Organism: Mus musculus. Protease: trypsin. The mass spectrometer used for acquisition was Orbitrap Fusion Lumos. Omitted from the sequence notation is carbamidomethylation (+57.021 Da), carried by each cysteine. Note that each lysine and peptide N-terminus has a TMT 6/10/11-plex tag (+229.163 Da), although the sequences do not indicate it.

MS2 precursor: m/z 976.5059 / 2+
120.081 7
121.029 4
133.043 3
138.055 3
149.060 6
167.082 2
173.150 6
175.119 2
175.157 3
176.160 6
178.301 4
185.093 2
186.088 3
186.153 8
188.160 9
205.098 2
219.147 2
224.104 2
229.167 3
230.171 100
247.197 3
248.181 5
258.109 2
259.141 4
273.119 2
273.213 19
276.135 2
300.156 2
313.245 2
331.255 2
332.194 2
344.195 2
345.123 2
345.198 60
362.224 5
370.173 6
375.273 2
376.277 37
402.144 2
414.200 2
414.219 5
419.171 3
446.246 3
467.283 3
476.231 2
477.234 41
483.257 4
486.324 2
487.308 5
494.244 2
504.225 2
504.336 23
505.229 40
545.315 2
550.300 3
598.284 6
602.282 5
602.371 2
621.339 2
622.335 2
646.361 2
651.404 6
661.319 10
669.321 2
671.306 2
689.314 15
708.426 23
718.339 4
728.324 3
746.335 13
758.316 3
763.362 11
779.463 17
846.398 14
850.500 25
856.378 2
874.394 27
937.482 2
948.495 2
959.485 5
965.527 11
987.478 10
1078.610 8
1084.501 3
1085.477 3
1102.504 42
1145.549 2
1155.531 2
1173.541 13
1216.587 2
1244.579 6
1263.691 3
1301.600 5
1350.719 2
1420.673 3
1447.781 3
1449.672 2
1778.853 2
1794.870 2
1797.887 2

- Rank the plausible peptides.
  DCPSGQLDAAGFQK
Confidence: 99%
Not ruled out: none close

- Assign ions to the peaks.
  120.081 F immonium, 133.043 C(cam) immonium, 167.082 internal PS-H2O, 185.093 internal PS, 186.088 internal GQ, 205.098 internal GF, 230.171 intact tag, 258.109 internal DAA, 273.119 internal SGQ, 276.135 internal FQ, 300.156 internal LDA, 345.123 internal CPS, 345.198 b1, 370.173 internal PSGQ, 376.277 y1, 402.144 internal CPSG, 414.200 internal GQLD, 477.234 a2, 483.257 internal PSGQL, 486.324 y2-H2O, 487.308 y2-NH3, 504.336 y2, 505.229 b2, 598.284 internal PSGQLD, 602.282 b3, 651.404 y3, 661.319 a4, 671.306 b4-H2O, 689.314 b4, 708.426 y4, 718.339 a5, 728.324 b5-H2O, 746.335 b5, 779.463 y5, 846.398 a6, 850.500 y6, 856.378 b6-H2O, 874.394 b6, 948.495 y7-NH3, 959.485 a7, 965.527 y7, 987.478 b7, 1078.610 y8, 1084.501 b8-H2O, 1085.477 b8-NH3, 1102.504 b8, 1145.549 a9, 1155.531 b9-H2O, 1173.541 b9, 1216.587 a10, 1244.579 b10, 1263.691 y10, 1301.600 b11, 1350.719 y11, 1447.781 y12

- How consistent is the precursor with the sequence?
  The expected m/z is 976.5010, making the error +5.0 ppm.

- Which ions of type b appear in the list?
  b1, b2, b3, b4, b5, b6, b7, b8, b9, b10 and b11.

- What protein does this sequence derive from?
  Neuronal calcium sensor 1 (Ncs1, Q8BNY6), residues 37 to 50.